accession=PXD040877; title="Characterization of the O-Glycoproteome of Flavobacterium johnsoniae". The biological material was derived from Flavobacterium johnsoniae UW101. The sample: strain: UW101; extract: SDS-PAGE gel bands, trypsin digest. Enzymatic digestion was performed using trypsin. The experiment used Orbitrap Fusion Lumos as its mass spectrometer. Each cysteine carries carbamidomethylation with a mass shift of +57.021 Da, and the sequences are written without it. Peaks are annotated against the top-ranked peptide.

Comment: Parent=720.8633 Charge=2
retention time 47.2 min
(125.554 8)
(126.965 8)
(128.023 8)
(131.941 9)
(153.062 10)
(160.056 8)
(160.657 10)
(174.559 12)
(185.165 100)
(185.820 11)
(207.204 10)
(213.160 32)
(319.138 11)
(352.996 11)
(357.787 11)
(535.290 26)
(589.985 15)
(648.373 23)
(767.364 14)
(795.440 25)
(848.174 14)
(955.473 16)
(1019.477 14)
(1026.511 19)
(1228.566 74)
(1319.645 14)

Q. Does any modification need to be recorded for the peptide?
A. The answer is no.

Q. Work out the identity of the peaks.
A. 185.17 (a2); 213.16 (b2); 535.29 (y5); 648.37 (y6); 795.44 (y7); 955.47 (y8); 1026.51 (y9); 1228.57 (y11)

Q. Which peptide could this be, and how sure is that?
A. LVSDACFLSGLMK
Estimated confidence: 0.99

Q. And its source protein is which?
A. Candidate deacetylase Carbohydrate esterase family 14 (Fjoh_4717, A5FAR1), residues 118 to 130.

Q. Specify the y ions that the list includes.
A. y5, y6, y7, y8, y9 and y11.

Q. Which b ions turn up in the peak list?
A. b2.